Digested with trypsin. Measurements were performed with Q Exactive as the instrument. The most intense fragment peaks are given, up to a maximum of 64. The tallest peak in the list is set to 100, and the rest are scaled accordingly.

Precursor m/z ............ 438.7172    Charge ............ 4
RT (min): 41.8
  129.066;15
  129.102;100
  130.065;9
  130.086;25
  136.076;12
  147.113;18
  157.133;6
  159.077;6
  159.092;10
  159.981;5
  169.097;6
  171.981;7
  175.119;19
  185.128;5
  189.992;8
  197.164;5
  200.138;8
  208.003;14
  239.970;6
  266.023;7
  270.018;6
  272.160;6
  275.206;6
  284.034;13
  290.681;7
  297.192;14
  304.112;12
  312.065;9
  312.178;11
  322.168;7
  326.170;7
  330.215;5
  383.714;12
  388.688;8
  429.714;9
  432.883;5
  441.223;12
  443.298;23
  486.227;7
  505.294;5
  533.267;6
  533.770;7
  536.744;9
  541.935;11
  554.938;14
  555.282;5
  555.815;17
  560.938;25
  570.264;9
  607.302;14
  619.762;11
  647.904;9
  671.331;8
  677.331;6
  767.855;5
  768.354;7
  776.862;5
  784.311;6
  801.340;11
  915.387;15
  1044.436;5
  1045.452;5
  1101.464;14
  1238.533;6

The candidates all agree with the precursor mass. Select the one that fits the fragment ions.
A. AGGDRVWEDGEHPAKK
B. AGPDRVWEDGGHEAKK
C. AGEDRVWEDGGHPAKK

The answer is A, AGGDRVWEDGEHPAKK.

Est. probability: 99%
Peak labels:
- 129.07: b2
- 129.10: y1-H2O
- 130.09: y1-NH3
- 147.11: y1
- 159.09: Imm-W
- 275.21: y2
- 290.68: y5^2
- 297.19: internal PAK
- 383.71: y7^2
- 441.22: y8^2
- 443.30: y4
- 541.94: y14^3
- 560.94: y15^3